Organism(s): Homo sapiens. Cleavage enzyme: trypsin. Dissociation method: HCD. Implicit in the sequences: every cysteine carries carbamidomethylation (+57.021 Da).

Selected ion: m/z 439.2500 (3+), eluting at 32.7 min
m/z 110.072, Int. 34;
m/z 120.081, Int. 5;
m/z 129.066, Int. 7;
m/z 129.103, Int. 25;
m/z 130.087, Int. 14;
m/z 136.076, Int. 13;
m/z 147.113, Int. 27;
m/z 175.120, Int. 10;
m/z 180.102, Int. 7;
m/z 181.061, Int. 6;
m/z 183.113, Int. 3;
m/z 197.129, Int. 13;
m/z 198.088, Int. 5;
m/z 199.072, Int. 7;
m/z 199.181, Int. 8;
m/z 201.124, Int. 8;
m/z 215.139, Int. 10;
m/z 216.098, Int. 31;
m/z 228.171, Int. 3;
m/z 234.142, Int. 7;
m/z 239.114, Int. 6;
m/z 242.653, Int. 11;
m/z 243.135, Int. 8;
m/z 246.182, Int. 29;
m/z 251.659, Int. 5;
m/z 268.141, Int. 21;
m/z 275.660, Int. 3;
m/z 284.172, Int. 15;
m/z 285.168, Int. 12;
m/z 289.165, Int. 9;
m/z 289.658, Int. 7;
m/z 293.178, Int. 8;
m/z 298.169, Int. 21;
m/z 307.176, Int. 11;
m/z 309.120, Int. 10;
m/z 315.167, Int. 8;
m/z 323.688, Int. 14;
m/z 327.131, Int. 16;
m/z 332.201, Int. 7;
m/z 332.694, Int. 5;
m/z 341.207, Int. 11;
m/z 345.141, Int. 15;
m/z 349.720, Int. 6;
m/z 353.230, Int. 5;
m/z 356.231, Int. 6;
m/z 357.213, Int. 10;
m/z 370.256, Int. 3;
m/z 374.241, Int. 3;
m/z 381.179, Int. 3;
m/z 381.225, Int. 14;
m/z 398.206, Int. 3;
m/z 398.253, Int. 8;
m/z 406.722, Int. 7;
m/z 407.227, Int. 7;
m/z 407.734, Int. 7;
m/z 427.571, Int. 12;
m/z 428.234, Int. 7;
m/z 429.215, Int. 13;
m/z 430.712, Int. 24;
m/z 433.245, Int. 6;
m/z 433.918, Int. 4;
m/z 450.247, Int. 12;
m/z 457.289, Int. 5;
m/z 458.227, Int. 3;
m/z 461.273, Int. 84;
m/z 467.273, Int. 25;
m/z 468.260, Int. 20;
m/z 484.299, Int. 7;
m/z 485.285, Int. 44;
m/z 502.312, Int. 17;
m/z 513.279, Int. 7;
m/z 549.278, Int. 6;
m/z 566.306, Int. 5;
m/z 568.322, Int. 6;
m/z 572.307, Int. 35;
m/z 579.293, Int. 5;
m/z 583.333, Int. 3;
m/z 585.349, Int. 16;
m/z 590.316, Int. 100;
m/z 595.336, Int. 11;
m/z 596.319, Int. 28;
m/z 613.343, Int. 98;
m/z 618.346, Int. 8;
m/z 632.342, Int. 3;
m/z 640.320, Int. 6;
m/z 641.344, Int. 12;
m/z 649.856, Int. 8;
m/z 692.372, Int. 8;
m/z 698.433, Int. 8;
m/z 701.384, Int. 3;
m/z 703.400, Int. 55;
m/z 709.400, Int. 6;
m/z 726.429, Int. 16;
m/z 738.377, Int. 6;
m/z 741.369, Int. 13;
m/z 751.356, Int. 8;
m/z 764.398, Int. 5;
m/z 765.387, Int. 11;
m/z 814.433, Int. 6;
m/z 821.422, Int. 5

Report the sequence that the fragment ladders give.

Precursor m/z = 439.2500, charge = 3+, neutral mass = 1314.728 Da.

The y series is read from the C-terminus and starts from water plus a proton (19.018):
y1 147.113: +128.095 = K
y2 246.182: +99.069 = V
y3 374.241: +128.059 = Q
y4 461.273: +87.032 = S
y5 590.316: +129.043 = E
y6 703.400: +113.084 = L/I
Subtract the last y ion from the whole peptide (MH+): 612.34 = a gap that this step does not resolve

b ions, from the N-terminus, starting at a proton (1.007):
b2 285.168: +284.161 = a gap that could be Q + R
b3 398.253: +113.085 = L/I
b4 485.285: +87.032 = S
b5 613.343: +128.058 = Q
b6 726.429: +113.086 = L/I

Together the steps give {284.161}LSQLESQVK, with each open stretch written as its mass. Leu and Ile weigh the same, so both are written L.

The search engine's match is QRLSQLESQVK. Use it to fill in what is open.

284.161 = QR (calculated 284.160)
Total: 1314.726 Da calculated, 1314.728 Da from the precursor.

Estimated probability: 0.99
Annotation: 590.316 y5 | 613.343 b5 | 461.273 y4 | 703.400 y6 | 485.285 b4 | 572.307 y5-H2O | 216.098 int(SQ) | 246.182 y2 | 596.319 b5-NH3 | 147.113 y1 | 129.103 y1-H2O | 467.273 b4-H2O | 268.141 b2-NH3 | 298.169 b5-H2O^2+ | 468.260 b4-NH3 | 327.131 int(ESQ-H2O) | 585.349 a5 | 726.429 b6 | 345.141 int(ESQ) | 130.087 y1-NH3 | 381.225 b3-NH3 | 285.168 b2 | 595.336 b5-H2O | 307.176 b5^2+ | 357.213 y3-NH3 | 215.139 int(LE-CO) | 398.253 b3 | 243.135 int(LE) | 315.167 int(SQV) | 698.433 a6 | 201.124 int(LS) | 407.227 y7-H2O^2+ | 234.142 b4-H2O^2+ | 433.245 prec-H2O^3+ | 356.231 y3-H2O | 814.433 y7-NH3 | 709.400 b6-NH3 | 198.088 int(SQ-H2O) | 457.289 a4 | 374.241 y3 | 458.227 int(SQLE) | 228.171 y2-H2O | 370.256 a3 | 183.113 int(LS-H2O)